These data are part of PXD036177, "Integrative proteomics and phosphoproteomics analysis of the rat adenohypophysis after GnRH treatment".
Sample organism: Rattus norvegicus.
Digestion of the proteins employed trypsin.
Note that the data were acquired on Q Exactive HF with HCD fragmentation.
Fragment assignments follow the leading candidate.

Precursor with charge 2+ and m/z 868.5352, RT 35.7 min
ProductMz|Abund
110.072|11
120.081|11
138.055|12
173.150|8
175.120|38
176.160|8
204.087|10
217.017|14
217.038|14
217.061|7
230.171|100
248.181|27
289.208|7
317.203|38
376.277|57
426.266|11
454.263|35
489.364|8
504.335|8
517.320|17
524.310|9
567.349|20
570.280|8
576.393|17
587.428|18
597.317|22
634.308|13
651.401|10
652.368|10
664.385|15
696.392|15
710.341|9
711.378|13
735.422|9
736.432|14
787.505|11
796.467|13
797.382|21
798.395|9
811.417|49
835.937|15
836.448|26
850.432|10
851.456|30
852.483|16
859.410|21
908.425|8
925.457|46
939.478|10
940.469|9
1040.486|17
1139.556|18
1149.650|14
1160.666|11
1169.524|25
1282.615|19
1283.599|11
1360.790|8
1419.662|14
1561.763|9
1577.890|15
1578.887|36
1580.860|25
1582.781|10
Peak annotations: 376.277 -> y1 | 489.364 -> y2 | 576.393 -> y3 | 1149.650 -> y8 | 587.428 -> b1 | 787.505 -> b3 | 1160.666 -> b6 | 1360.790 -> b8 | 230.171 -> tag ion
Call: [TMT6plex]-K[TMT6plex]AEIMESIK[TMT6plex]
Assignment confidence: 90%
Mods: a TMT 6/10/11-plex tag on the N-terminus, a TMT 6/10/11-plex tag on K1 and a TMT 6/10/11-plex tag on K9; Elemental formula: C69[13C]12H141N14[15N]3O21S; Monoisotopic mass: 1735.0522 Da; Mass error: +2.1 ppm; Matched intensity: 21%; Backbone bonds with an ion: 5 of 8; Neutral mass: 1735.056 Da; Order not fixed by the main ion series: A2-E3, I4-E6